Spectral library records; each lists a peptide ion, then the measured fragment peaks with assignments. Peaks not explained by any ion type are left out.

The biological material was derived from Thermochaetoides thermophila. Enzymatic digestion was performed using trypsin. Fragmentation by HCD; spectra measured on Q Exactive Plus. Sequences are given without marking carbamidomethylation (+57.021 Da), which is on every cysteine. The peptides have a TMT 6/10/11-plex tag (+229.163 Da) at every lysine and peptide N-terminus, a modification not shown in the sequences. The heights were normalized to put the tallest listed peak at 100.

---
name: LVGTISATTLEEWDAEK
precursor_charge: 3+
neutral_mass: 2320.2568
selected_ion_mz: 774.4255
mz: [159.09,187.14,215.14,230.17,243.13,259.09,302.11,343.25,344.18,376.27,442.32,487.30,499.34,505.32,576.35,582.38,600.39,673.37,685.48,691.38,695.46,713.47,782.50,800.51,853.54,871.54,877.46,954.58,972.59,988.49,1006.50,1055.63,1073.64,1117.53,1135.54,1168.71,1186.72,1248.63,1315.76,1444.80]
intensity: [37,8,10,28,10,9,7,9,5,73,11,8,7,58,89,7,37,6,6,100,8,51,23,36,15,33,66,14,27,9,34,38,19,6,29,6,5,6,10,10]
assignment: ["Imm-W","TI-CO internal","TI internal","whole tag","LE internal","EE internal","WD internal","b1","TLE internal","y1","b2","y2-H2O","b3","y2","y3","b4-H2O","b4","y4-H2O","a5","y4","b5-H2O","b5","b6-H2O","b6","b7-H2O","b7","y5","b8-H2O","b8","y6-H2O","y6","b9-H2O","b9","y7-H2O","y7","b10-H2O","b10","y8","b11","b12"]
Estimated confidence: 99%

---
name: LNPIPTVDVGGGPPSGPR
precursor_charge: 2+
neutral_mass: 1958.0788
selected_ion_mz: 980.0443
mz: [175.12,230.17,312.17,315.26,325.19,343.25,429.30,457.30,554.35,593.30,610.33,639.44,650.33,667.43,781.39,865.53,880.46,971.53,995.49,1079.62,1094.55,1195.61,1196.61,1275.64,1292.66,1349.76,1405.74,1502.79,1616.84,1617.84]
intensity: [3,49,4,19,5,37,9,79,29,4,7,33,3,59,9,4,48,17,8,15,4,5,6,3,100,5,4,43,14,16]
assignment: ["y1","whole tag","y3-NH3","a1","NPI internal","b1","a2","b2","b3","y6-NH3","y6","a4","y7-NH3","b4","y9","b6","y10","p-NH3²⁺","y11","b8","y12","y13","y13 isotope","y14-NH3","y14","b12","y15","y16","y17","y17 isotope"]
Estimated confidence: 99%

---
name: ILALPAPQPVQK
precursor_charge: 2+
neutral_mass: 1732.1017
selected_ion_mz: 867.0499
mz: [183.15,211.14,226.12,230.17,315.26,343.25,376.27,394.21,456.34,463.29,487.31,499.38,504.33,527.37,612.46,640.46,700.45,737.52,780.55,808.55,925.56,996.60,1033.66,1076.63,1093.65,1206.74,1277.78,1390.86]
intensity: [4,5,7,36,16,32,19,5,33,4,7,6,15,90,10,94,66,4,4,21,62,10,8,5,100,14,9,8]
assignment: ["LP-CO internal","LP internal","PQ internal","whole tag","a1","b1","y1","PAPQ internal","b2","y6²⁺","y2-NH3","a3","y2","b3","a4","b4","y4","b5","a6","b6","y6","y7","b8","y8-NH3","y8","y9","y10","y11"]
Estimated confidence: 90%

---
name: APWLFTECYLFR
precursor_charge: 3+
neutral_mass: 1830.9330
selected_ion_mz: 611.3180
mz: [120.08,133.04,136.08,159.09,175.12,203.10,221.13,230.17,231.10,231.11,249.12,273.21,284.14,301.21,305.16,322.19,324.10,398.26,435.27,556.34,584.34,598.33,669.43,697.42,758.36,844.49,869.39,887.41,988.45,1117.51,1135.52]
intensity: [74,4,8,12,21,6,5,26,5,7,5,6,5,35,6,16,4,8,14,21,100,22,22,97,57,18,8,47,60,11,32]
assignment: ["Imm-F","Imm-C(cam)","Imm-Y","Imm-W","y1","TE-CO internal","FT-CO internal","whole tag","TE internal","FT-H2O internal","FT internal","a1","PW internal","b1","y2-NH3","y2","CY internal","b2","y3","a3","b3","y4","a4","b4","y5","b5","y6-H2O","y6","y7","y8-H2O","y8"]
Estimated confidence: 99%

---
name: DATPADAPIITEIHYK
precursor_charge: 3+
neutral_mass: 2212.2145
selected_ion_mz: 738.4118
mz: [110.07,183.15,211.14,230.17,231.10,284.12,324.23,338.70,345.20,355.16,376.27,395.24,416.23,425.27,481.24,510.29,517.28,539.34,554.32,566.83,671.90,676.40,685.37,732.41,789.48,800.40,837.95,848.98,871.43,918.53,968.49,1019.57,1053.57,1081.57,1132.65,1194.65,1245.74,1342.79,1424.74,1537.84]
intensity: [12,9,10,14,2,11,3,21,4,3,29,5,5,2,3,7,31,58,3,5,9,63,6,3,24,54,3,3,100,15,4,31,4,21,13,5,3,6,5,3]
assignment: ["Imm-H","PI-CO internal","PI internal","whole tag","TE internal","PAD internal","PII internal","y3²⁺","b1","PADA internal","y1","y4²⁺","b2","PIIT internal","TEIH internal","y6²⁺","b3","y2","PIITE internal","y7²⁺","y9²⁺","y3","b5","p-H2O³⁺","y4","b6","b14²⁺","y13²⁺","b7","y5","b8","y6","a9","b9","y7","b10","y8","y9","b12","b13"]
Estimated confidence: 99%